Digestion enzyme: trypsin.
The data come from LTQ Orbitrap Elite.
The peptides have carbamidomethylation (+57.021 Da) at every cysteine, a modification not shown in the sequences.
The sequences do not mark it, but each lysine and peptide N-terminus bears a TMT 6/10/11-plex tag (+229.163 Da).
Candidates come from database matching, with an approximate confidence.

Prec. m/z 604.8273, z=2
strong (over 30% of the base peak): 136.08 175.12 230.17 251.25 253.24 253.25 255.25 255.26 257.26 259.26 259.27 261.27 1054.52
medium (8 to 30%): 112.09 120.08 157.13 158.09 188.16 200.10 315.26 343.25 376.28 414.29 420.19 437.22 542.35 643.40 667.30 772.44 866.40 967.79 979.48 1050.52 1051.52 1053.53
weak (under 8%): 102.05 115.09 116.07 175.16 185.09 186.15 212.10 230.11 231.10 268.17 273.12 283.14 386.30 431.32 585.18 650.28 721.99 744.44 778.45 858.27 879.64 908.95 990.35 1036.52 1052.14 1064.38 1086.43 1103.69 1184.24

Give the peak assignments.
imm. E = 102.05; imm. R-NH3 = 112.09; imm. F = 120.08; y1-NH3 = 158.09; y1 = 175.12; tag ion = 230.17; y2-NH3 = 273.12; a1 = 315.26; b1 = 343.25; a2 = 386.30; b2 = 414.29; y3-NH3 = 420.19; y3 = 437.22; b3 = 542.35; b4 = 643.40; y5-NH3 = 650.28; y5 = 667.30; a5 = 744.44; b5 = 772.44; y7 = 866.40

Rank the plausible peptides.
- IAQTEFDR - confident, 99%

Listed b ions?
b1, b2, b3, b4 and b5.

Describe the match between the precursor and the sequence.
The calculated m/z equals 604.8273; accordingly, the error equals 0.0 ppm.

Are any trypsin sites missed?
No, none.

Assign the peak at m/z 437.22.
The identity of the m/z 437.22 peak is y3: the last 3 residues (FDR), charge 1+.